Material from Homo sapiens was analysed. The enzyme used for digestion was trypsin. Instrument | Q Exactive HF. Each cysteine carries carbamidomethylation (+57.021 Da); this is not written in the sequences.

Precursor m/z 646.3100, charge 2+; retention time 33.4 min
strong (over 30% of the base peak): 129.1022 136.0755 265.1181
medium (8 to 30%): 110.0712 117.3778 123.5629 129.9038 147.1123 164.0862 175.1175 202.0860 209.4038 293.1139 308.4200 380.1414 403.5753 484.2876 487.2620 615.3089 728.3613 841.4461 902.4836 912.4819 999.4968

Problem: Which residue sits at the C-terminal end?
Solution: K = lysine.

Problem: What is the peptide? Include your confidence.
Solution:
1) YESALEDLHSK [99%]

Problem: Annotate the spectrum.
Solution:
y1: 147.1123
y4: 484.2876
y6: 728.3613
y7: 841.4461
y8: 912.4819
y9: 999.4968
b2: 293.1139
b3: 380.1414
y1-H2O: 129.1022
a2: 265.1181
Imm-H: 110.0712
Imm-Y: 136.0755

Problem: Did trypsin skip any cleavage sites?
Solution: None present.